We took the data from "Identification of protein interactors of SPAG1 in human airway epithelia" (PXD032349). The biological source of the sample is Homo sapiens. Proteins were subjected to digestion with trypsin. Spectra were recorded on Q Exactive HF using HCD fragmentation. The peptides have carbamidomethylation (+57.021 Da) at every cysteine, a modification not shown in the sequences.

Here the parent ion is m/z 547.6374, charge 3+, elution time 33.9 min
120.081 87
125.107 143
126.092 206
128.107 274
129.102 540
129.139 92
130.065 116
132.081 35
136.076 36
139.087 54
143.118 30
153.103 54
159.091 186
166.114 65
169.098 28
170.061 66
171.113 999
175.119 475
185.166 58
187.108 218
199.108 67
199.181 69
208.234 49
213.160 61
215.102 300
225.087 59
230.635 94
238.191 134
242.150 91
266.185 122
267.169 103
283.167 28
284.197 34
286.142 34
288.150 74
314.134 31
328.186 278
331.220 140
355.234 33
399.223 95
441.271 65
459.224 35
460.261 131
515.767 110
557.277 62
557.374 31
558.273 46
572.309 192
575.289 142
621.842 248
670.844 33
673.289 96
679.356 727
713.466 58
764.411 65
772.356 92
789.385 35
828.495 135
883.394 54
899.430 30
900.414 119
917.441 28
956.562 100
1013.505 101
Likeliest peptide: [+42.0106]-LKDVLLQVDDERR (weak, 60%) or LK[+42.0106]DVLLQVDDERR (very weak, 30%)
Peaks accounted for for the leading candidate:
a1 128.11
y2^2+ 166.11
y1 175.12
int(VL-CO) 185.17
int(DV-CO) 187.11
int(VL) 213.16
int(DV) 215.10
y3^2+ 230.64
int(LQ) 242.15
b2-H2O 266.19
b2-NH3 267.17
b2 284.20
y4^2+ 288.15
int(DVL) 328.19
y2 331.22
int(LLQ) 355.23
b3 399.22
int(DVLL) 441.27
y7^2+ 459.22
y3 460.26
y8^2+ 515.77
y4-H2O 557.28
y9^2+ 572.31
y4 575.29
y10^2+ 621.84
y11-NH3^2+ 670.84
y5-NH3 673.29
y11^2+ 679.36
y6-NH3 772.36
y6 789.39
y7-H2O 899.43
y7-NH3 900.41
y7 917.44
y8-NH3 1013.51